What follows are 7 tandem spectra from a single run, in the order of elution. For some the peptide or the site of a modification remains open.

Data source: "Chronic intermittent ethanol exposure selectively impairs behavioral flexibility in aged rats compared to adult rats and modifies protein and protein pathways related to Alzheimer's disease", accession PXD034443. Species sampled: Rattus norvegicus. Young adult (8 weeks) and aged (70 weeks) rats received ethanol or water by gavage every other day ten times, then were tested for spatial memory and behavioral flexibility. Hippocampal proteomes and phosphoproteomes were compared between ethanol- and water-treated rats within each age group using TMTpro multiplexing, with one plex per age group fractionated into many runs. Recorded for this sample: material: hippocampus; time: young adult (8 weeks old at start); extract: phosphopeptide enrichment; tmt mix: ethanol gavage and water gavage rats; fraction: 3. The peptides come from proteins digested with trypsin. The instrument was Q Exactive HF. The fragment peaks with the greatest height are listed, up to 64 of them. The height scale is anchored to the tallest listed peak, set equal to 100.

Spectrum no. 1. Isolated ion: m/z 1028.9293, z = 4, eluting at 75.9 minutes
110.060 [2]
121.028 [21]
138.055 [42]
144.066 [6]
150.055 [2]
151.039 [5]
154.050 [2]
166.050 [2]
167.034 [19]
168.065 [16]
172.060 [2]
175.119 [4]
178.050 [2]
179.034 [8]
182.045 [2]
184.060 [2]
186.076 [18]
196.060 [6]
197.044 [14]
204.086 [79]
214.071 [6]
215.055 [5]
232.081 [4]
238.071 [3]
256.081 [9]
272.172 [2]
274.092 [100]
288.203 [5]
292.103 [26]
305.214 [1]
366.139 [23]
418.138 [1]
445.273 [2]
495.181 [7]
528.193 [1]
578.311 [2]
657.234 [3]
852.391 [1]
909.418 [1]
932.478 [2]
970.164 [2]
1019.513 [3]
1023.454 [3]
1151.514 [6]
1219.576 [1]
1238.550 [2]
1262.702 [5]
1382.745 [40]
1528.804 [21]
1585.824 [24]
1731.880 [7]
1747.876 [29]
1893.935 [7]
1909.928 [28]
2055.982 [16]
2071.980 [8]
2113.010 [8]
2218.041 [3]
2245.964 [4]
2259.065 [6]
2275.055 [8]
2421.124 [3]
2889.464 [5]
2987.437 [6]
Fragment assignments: [(175.119, "y1 +R"), (288.203, "y2 +L"), (932.478, "y8"), (1019.513, "y9 +S"), (852.391, "b5"), (909.418, "b6 +G"), (1023.454, "b7 +N"), (1151.514, "b8 +Q"), (1238.550, "b9 +S"), (305.214, "intact tag")]
Top candidate: (+304.21)-SEEDSGNQSC(+57.02)EQIPDGGAGGGGS(+79.97)DSEAESSQSNLDLR as its M+2 isotope - tentative; (+304.21)-SEEDSGNQSC(+57.02)EQIPDGGAGGGGSDS(+79.97)EAESSQSNLDLR as its M+2 isotope - tentative
Too few site-determining ions to place the modification firmly.

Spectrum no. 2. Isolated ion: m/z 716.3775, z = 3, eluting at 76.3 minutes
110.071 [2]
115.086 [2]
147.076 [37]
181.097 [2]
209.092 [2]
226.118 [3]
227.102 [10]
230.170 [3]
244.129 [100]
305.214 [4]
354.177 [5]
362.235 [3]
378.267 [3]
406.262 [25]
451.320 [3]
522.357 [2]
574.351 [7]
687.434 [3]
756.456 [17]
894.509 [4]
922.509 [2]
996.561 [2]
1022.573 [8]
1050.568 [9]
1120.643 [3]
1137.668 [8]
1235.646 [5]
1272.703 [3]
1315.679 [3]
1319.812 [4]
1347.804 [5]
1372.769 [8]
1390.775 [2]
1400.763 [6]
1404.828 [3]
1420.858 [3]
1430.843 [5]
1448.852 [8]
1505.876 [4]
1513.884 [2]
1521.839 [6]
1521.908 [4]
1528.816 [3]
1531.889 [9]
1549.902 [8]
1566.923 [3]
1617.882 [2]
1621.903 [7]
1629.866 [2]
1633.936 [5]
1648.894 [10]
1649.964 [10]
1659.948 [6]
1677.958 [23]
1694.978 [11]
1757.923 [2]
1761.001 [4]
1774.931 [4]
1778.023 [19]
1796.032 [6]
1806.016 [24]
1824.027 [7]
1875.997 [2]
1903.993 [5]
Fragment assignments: [(147.076, "y1 +Q"), (244.129, "y2 +P"), (406.262, "b1 +(+304.21)-T"), (574.351, "b3 +PA"), (687.434, "b4 +L"), (1235.646, "b8"), (1903.993, "b14"), (226.118, "y2-H2O"), (227.102, "y2-NH3"), (354.177, "y3-H2O"), (1050.568, "y9-H2O"), (756.456, "b5-H3PO4"), (1137.668, "b8-H3PO4"), (1315.679, "b9-NH3"), (1347.804, "b10-H3PO4"), (1448.852, "b11-H3PO4"), (1528.816, "b11-H2O"), (1549.902, "b12-H3PO4"), (1629.866, "b12-H2O"), (1677.958, "b13-H3PO4"), (1757.923, "b13-H2O"), (1806.016, "b14-H3PO4"), (378.267, "a1"), (1875.997, "a14"), (305.214, "intact tag")]
Top candidate: (+304.21)-TPALS(+79.97)PQRPLTTQQPQ - firm
Chemical formula: C84[13C]7H153N24[15N]2O31P
Theoretical neutral mass: 2146.1108 Da
Intensity explained: 62%
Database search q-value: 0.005

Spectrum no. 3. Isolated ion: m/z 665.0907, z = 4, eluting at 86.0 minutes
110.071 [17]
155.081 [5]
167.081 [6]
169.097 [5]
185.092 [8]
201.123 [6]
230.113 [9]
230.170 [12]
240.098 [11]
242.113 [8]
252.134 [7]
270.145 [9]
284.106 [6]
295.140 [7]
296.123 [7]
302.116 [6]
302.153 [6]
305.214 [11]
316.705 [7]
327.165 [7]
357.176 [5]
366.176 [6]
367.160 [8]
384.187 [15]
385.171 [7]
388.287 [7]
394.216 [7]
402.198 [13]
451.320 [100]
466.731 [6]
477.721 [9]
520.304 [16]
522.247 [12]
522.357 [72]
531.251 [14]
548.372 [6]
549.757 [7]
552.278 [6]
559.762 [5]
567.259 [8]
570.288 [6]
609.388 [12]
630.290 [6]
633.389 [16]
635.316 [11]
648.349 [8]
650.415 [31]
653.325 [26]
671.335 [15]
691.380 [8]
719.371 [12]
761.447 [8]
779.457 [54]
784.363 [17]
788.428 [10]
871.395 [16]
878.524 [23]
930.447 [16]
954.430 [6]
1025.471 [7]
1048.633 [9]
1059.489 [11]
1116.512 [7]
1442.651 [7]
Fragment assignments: [(451.320, "y1 +K(+304.21)"), (522.357, "y2 +A"), (650.415, "y3 +Q"), (779.457, "y4 +E"), (878.524, "y5 +V"), (1048.633, "y7 +GL"), (691.380, "y10 2+ +TTM"), (230.113, "b2 +QT"), (402.198, "b4 +TA"), (570.288, "b6 +PA"), (671.335, "b7 +T"), (633.389, "y3-NH3"), (761.447, "y4-H2O"), (384.187, "b4-H2O"), (385.171, "b4-NH3"), (552.278, "b6-H2O"), (653.325, "b7-H2O"), (784.363, "b8-H2O"), (871.395, "b9-H2O"), (169.097, "internal AP"), (252.134, "internal TAP-H2O"), (270.145, "internal TAP"), (302.153, "internal MGL"), (357.176, "internal VEQ"), (305.214, "intact tag")]
Top candidate: QTTAPATMSTAASGTTMGLVEQAK(+304.21) - good
Chemical formula: C104[13C]7H190N28[15N]2O40S2
Theoretical neutral mass: 2656.3373 Da
Intensity explained: 59%
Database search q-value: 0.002

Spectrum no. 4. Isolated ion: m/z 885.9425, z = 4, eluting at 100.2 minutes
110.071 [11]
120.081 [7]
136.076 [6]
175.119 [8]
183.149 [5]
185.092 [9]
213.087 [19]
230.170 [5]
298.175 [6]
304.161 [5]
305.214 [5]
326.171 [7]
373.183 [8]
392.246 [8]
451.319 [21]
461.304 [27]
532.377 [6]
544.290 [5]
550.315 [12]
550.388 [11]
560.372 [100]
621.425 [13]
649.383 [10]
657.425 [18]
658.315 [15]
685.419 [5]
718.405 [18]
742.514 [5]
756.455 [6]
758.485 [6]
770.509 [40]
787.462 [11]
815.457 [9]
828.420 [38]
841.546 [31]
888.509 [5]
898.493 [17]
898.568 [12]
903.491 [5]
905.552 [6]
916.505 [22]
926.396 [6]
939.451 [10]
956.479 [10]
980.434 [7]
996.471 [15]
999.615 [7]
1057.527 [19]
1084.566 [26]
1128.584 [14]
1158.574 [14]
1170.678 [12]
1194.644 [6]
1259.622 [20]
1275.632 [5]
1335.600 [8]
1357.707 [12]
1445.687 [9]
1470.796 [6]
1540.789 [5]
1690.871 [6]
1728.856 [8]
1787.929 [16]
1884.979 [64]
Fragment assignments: [(451.319, "y1 +K(+304.21)"), (550.388, "y2 +V"), (621.425, "y3 +A"), (758.485, "y4 +H"), (905.552, "y5 +F"), (1194.644, "y8 +SSD"), (1357.707, "y9 +Y"), (1470.796, "y10 +I"), (1690.871, "y12 +GY"), (1787.929, "y13 +P"), (1884.979, "y14 +P"), (392.246, "b1 +(+304.21)-S"), (550.315, "b3 +SA"), (649.383, "b4 +V"), (532.377, "y2-H2O"), (718.405, "b5-H3PO4"), (815.457, "b6-H3PO4"), (916.505, "b7-H3PO4"), (996.471, "b7-H2O"), (1128.584, "b9-H3PO4"), (326.171, "internal PDI"), (110.071, "immonium H"), (120.081, "immonium F"), (136.076, "immonium Y"), (305.214, "intact tag")]
Top candidate: (+304.21)-SSAVS(+79.97)PTPDITSEPPGYIYSSDFHAVK(+304.21) - firm
Chemical formula: C144[13C]14H241N32[15N]4O53P
Theoretical neutral mass: 3539.7358 Da
Intensity explained: 36%

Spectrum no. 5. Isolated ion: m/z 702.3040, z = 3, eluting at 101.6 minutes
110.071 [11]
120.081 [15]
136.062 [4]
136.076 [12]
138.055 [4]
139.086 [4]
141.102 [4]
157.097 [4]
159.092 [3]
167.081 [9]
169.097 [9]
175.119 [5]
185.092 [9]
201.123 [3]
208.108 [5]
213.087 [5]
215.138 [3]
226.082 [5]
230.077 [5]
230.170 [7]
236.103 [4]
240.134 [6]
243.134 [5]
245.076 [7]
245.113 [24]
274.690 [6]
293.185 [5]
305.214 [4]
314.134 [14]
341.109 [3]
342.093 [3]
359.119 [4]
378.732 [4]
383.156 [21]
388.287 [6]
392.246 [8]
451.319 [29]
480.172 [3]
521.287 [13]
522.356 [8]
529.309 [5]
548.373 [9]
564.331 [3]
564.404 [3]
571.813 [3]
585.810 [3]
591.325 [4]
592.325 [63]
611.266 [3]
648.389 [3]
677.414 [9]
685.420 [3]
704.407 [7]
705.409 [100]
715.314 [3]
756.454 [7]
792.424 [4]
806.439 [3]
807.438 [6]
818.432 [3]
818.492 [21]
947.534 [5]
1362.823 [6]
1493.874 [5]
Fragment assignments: [(245.113, "y2 +PE"), (392.246, "b1 +(+304.21)-S"), (521.287, "b2 +E"), (592.325, "b3 +A"), (705.409, "b4 +L"), (818.492, "b5 +I"), (947.534, "b6 +E"), (314.134, "y3-H3PO4"), (564.331, "a3"), (677.414, "a4"), (215.138, "internal IE-CO"), (230.077, "internal ND"), (243.134, "internal IE"), (245.076, "internal DE"), (341.109, "internal END-H2O"), (359.119, "internal END"), (305.214, "intact tag")]
Top candidate: (+304.21)-SEALIENDELDC(+57.02)S(+79.97)PE - firm
Chemical formula: C77[13C]7H135N18[15N]2O38PS
Theoretical neutral mass: 2103.8880 Da
Intensity explained: 50%
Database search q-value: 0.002

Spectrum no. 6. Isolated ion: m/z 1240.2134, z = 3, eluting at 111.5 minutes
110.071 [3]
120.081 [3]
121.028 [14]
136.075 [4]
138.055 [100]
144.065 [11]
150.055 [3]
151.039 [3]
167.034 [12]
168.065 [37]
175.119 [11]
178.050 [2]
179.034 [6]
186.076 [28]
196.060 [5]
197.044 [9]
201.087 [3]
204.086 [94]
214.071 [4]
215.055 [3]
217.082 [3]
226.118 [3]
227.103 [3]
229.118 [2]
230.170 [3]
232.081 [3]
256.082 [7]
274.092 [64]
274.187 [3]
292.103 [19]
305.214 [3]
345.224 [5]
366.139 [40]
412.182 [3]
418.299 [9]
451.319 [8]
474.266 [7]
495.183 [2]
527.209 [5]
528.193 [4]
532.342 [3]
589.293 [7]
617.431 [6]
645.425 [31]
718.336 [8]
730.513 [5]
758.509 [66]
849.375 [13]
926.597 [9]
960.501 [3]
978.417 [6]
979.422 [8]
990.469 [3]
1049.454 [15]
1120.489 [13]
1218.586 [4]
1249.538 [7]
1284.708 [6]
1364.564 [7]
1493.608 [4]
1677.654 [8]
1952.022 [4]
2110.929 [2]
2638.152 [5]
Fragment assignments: [(175.119, "y1 +R"), (274.187, "y2 +V"), (345.224, "y3 +A"), (474.266, "y4 +E"), (589.293, "y5 +D"), (718.336, "y6 +E"), (849.375, "y7 +M"), (978.417, "y8 +E"), (1049.454, "y9 +A"), (1120.489, "y10 +A"), (1249.538, "y11 +E"), (1364.564, "y12 +D"), (1493.608, "y13 +E"), (418.299, "b1 +(+304.21)-L"), (532.342, "b3 +GG"), (645.425, "b4 +L"), (758.509, "b5 +L"), (926.597, "b7 +PA"), (1284.708, "b11"), (1677.654, "y15-H2O"), (617.431, "a4"), (730.513, "a5"), (226.118, "internal PAG"), (412.182, "internal PAGGE"), (527.209, "internal PAGGEN(+0.98)"), (305.214, "intact tag")]
Top candidate: (+304.21)-LGGLLPAGGEN(+0.98)GS(+79.97)EATDVSDEDEAAEMEDEAVR - fair; (+304.21)-LGGLLPAGGENGSEATDVS(+79.97)DEDEAAEMEDEAVR as its M+1 isotope - speculative; (+304.21)-LGGLLPAGGENGS(+79.97)EATDVSDEDEAAEMEDEAVR as its M+1 isotope - speculative

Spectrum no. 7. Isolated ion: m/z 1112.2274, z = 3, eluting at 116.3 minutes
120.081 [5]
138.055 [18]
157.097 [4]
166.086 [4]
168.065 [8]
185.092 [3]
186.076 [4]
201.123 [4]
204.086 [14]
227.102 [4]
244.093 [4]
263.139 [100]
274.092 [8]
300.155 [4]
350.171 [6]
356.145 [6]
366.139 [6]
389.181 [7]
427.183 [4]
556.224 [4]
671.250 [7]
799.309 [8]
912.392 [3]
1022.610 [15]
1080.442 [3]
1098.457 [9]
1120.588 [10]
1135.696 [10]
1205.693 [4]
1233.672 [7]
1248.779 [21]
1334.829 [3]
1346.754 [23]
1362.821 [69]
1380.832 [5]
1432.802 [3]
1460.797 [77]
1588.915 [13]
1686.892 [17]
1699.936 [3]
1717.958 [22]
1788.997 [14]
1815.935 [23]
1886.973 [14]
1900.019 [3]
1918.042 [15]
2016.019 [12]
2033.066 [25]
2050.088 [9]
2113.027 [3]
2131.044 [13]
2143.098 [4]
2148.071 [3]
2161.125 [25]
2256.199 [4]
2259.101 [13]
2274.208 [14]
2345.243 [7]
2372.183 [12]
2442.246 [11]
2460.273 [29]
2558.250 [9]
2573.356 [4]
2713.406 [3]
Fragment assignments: [(166.086, "y1 +F"), (263.139, "y2 +P"), (350.171, "y3 +S"), (1120.588, "b4"), (1233.672, "b5 +L"), (1346.754, "b6 +L"), (1460.797, "b7 +N"), (1686.892, "b9 +PE"), (1815.935, "b10 +E"), (1886.973, "b11 +A"), (2016.019, "b12 +E"), (2131.044, "b13 +D"), (2259.101, "b14 +Q"), (2372.183, "b15 +L"), (2558.250, "b17 +AD"), (389.181, "y4-H2O"), (1022.610, "b4-H3PO4"), (1135.696, "b5-H3PO4"), (1248.779, "b6-H3PO4"), (1362.821, "b7-H3PO4"), (1588.915, "b9-H3PO4"), (1717.958, "b10-H3PO4"), (1788.997, "b11-H3PO4"), (1918.042, "b12-H3PO4"), (2033.066, "b13-H3PO4"), (2113.027, "b13-H2O"), (2161.125, "b14-H3PO4"), (2274.208, "b15-H3PO4"), (2345.243, "b16-H3PO4"), (2460.273, "b17-H3PO4"), (2573.356, "b18-H3PO4"), (1432.802, "a7"), (157.097, "internal VG"), (185.092, "internal SP"), (227.102, "internal PE"), (244.093, "internal DQ"), (300.155, "internal LAD"), (356.145, "internal PEE"), (427.183, "internal PEEA"), (556.224, "internal PEEAE"), (671.250, "internal PEEAED"), (120.081, "immonium F")]
Top candidate: (+304.21)-SK(+304.21)T(+79.97)DLLNPEEAEDQLADIASVGSPF - fair; (+304.21)-S(+79.97)K(+304.21)TDLLNPEEAEDQLADIASVGSPF - speculative
Too few site-determining ions to place the modification firmly.